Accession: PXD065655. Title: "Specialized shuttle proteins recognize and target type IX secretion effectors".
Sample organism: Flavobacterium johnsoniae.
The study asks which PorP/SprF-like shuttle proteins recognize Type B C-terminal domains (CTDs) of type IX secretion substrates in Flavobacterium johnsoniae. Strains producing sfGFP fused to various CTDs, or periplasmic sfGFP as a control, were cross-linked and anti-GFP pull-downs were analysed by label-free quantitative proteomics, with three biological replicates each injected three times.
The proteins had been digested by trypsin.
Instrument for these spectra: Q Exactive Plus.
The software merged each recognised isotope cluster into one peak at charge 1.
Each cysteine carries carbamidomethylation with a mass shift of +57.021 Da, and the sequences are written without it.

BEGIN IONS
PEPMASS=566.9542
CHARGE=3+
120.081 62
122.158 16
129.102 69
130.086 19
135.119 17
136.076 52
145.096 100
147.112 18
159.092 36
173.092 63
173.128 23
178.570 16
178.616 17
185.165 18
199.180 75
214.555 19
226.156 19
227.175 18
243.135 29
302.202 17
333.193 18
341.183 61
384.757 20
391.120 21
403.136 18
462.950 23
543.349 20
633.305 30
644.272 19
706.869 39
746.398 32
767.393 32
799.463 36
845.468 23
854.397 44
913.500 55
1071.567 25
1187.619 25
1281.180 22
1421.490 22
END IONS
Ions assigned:
145.096	a2
129.102	y1-H2O
173.092	b2
341.183	internal DPK
854.397	b8
159.092	imm W
746.398	y5
633.305	y4
1071.567	y8
845.468	y6
130.086	y1-NH3
147.112	y1
333.193	y2
Top hit: TADPKDPEVINWWK (99%)
Elemental formula: C79H115N19O23 | Calculated mass: 1697.8413 Da | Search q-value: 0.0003